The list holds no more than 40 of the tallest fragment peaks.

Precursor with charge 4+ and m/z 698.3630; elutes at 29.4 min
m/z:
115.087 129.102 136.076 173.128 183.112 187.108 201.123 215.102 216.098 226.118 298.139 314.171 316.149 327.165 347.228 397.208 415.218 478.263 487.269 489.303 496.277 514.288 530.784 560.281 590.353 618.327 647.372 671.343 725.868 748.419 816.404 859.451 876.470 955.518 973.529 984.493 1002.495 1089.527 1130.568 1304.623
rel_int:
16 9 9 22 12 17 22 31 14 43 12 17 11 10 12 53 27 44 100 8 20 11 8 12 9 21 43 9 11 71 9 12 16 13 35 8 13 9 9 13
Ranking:
1. VDVTVSQSPAGPHSPLSASPQTGTAASLK [0.99]
PTMs: none
Calculated mass: 2789.4196 Da
Matched intensity: 82%
Bonds covered: 14 of 28
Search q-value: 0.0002
Taxon: Toxoplasma gondii
Residues the ladder does not order: V1-D2, S6-S8, P9-A10, G11-A18, S27-K29
Fragment ions: [(487.269, "y10^2+"), (748.419, "y8"), (397.208, "b4-H2O"), (478.263, "y10-H2O^2+"), (226.118, "PQ internal"), (647.372, "y7"), (973.529, "y10"), (215.102, "b2"), (415.218, "b4"), (201.123, "y4-NH3^2+"), (496.277, "b5-H2O"), (314.171, "b3"), (187.108, "a2"), (876.470, "y9"), (216.098, "SQ internal"), (955.518, "y10-H2O"), (859.451, "y27^3+"), (298.139, "DVT-H2O internal"), (347.228, "y3"), (514.288, "b5"), (316.149, "DVT internal"), (327.165, "PQT internal"), (1130.568, "y24-NH3^2+"), (129.102, "y1-H2O"), (816.404, "b8"), (590.353, "y6"), (984.493, "b10"), (489.303, "y5"), (530.784, "y11^2+")]

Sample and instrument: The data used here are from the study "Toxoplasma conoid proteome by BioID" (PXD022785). The sample under study is from Toxoplasma gondii RH. About 2 billion tachyzoites given 150 µM biotin for 24 h, lysed in RIPA, streptavidin magnetic bead enrichment, on-bead trypsin digestion, C18 desalting; nano-UPLC C18 30-min gradient, Q Exactive DDA top-20 HCD, positive mode. Experimental condition: strain: RH Δku80 TATi; material: tachyzoites; treatment: biotin; dose: 150 µM; time: 24 h; medium: ED1 medium in human foreskin fibroblasts; extract: streptavidin pulldown. The protein sample was treated with trypsin for digestion. The peptides were measured on Q Exactive.